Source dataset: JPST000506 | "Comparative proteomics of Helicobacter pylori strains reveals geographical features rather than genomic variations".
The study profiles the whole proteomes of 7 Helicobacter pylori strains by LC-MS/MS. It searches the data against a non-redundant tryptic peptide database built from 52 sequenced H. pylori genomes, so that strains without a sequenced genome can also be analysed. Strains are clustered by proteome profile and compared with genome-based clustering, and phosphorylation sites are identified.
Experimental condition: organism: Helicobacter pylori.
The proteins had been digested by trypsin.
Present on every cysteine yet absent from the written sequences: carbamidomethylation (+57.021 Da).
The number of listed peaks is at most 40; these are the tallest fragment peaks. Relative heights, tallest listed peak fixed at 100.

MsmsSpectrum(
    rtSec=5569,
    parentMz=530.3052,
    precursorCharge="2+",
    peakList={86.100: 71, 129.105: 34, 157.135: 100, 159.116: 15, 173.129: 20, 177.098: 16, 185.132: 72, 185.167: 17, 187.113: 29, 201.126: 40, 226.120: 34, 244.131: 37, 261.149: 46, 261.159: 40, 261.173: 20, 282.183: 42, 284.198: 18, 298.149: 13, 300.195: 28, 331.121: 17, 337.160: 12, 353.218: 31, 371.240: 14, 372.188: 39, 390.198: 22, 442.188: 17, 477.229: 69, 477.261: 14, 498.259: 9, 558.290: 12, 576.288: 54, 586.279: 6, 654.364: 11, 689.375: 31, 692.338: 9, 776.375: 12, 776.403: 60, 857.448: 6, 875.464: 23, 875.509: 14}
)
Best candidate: ALVSIVSENK
Conf.: very strong
PTMs: none | Chemical formula: C46H82N12O16 | Calculated mass: 1058.5972 Da | Cleavages seen: 7 of 9 | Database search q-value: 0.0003 | Observed mass: 1058.596 Da | Residues the ladder does not order: A1-L2, N9-K10
Fragment assignments: {"261.159": "y2", "390.198": "y3", "477.229": "y4", "576.288": "y5", "689.375": "y6", "776.403": "y7", "185.132": "b2", "284.198": "b3", "244.131": "y2-NH3", "372.188": "y3-H2O", "558.290": "y5-H2O", "353.218": "b4-H2O", "157.135": "a2"}